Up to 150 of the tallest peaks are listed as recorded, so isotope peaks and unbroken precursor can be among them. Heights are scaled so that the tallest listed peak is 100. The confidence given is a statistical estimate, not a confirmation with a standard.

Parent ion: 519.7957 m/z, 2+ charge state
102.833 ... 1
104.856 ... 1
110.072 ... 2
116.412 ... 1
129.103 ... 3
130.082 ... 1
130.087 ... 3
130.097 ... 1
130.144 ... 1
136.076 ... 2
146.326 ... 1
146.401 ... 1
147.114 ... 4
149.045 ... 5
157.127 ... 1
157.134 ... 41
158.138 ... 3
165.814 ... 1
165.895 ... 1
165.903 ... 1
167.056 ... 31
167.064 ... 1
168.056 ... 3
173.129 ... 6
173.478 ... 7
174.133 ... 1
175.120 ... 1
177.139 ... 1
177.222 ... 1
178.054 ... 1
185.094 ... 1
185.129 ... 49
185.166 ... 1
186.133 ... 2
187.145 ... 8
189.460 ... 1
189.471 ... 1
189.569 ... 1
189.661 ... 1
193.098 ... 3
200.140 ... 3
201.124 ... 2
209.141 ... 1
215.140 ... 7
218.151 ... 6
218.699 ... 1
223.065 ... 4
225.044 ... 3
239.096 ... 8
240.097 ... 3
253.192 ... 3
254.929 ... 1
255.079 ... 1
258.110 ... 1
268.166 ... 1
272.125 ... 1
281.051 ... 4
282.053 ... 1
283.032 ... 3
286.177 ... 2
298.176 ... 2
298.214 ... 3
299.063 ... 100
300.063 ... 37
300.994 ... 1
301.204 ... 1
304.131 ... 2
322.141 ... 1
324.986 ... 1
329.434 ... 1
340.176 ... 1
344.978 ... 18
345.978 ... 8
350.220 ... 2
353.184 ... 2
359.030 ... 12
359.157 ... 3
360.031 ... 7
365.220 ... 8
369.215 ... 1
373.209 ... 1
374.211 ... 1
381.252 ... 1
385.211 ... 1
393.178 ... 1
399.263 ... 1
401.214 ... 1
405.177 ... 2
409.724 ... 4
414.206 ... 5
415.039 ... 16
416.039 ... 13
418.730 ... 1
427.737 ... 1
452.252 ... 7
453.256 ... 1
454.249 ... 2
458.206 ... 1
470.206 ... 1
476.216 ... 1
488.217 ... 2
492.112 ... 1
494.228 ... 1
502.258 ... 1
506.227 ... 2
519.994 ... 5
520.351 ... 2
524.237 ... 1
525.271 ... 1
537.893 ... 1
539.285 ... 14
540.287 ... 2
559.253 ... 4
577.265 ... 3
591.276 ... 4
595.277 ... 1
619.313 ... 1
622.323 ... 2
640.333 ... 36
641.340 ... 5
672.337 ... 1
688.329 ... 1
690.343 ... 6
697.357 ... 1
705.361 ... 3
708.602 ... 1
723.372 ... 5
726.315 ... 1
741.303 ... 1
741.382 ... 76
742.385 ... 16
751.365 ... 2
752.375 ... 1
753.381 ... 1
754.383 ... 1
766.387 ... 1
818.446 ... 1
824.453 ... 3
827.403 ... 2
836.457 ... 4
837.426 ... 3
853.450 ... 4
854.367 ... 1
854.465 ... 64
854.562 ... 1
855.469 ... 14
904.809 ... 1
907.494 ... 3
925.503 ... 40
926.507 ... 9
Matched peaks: y1 147.11, y2 218.15, y3 365.22, y4 452.25, y5 539.29, y6 640.33, y7 741.38, y8 854.47, y8²⁺ 427.74, y9 925.50, b2 185.13, b3 298.21, b4 399.26, y1-H2O 129.10, y1-NH3 130.09, y2-H2O 200.14, y2-NH3 201.12, y6-H2O 622.32, y7-H2O 723.37, y8-H2O 836.46, y8-H2O²⁺ 418.73, y9-H2O 907.49, y9-H2O²⁺ 454.25, b4-H2O 381.25, a2 157.13, IT-CO internal 187.15, IT internal 215.14, AIT-H2O internal 268.17, AIT internal 286.18, SSF-H2O internal 304.13, SSF internal 322.14, SSFA internal 393.18, a2 isotope 158.14, b2 isotope 186.13, y4 isotope 453.26, y5 isotope 540.29, y6 isotope 641.34, y7 isotope 742.39, y8 isotope 855.47, y9 isotope 926.51
Match: IAITTSSFAK - 99%
Mods: none; Bonds covered: 9 of 9; Organism: Nitratidesulfovibrio vulgaris; Measured neutral mass: 1037.577 Da
Further peaks fit a co-eluting peptide: VIHVSAEER, 2+, precursor 520.28. Ions: y1 175.12, b3 350.22, y5 591.28, y6 690.34, y7 827.40

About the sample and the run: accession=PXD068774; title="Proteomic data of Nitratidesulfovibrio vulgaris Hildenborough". The biological material was derived from Nitratidesulfovibrio vulgaris str. Hildenborough. The digesting enzyme was trypsin. Tandem mass spectra were obtained on Orbitrap Fusion by means of HCD fragmentation.